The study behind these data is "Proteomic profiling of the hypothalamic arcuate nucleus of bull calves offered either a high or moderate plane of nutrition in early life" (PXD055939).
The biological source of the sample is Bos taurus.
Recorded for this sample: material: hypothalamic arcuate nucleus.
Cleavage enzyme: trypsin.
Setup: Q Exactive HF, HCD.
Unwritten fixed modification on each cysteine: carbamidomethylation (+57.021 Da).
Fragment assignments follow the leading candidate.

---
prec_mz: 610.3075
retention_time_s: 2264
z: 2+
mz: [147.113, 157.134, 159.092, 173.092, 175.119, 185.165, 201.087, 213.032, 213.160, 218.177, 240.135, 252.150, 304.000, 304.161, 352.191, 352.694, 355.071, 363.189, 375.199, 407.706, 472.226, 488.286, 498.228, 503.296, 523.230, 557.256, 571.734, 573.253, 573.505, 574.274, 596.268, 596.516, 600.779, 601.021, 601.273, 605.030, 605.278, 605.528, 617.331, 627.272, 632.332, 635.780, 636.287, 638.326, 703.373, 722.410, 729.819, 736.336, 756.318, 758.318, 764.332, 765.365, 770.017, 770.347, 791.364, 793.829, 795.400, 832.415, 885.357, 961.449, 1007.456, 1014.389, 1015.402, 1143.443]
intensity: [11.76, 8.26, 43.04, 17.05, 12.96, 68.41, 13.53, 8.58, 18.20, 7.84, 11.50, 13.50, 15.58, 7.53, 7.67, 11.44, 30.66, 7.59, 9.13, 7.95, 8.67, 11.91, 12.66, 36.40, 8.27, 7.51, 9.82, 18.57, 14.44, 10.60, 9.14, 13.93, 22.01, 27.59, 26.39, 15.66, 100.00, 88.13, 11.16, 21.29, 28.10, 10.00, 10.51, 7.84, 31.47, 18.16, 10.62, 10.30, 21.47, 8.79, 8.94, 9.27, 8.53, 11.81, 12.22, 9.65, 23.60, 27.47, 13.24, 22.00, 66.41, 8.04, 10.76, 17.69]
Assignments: 185.165 a2 | 1007.456 y9 | 213.160 b2 | 147.113 y1 | 363.189 y3
Hits:
  VISEDALESEK - high, 90%
Modifications: none; Chemical formula: C51H86N12O22; Calculated monoisotopic mass: 1218.5980 Da; Precursor error: +2.0 ppm; Bonds covered: 3 of 10; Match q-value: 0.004; From protein: Activity-dependent neuroprotector homeobox protein (ADNP, A0AAA9T1U8); Protein positions: 940-950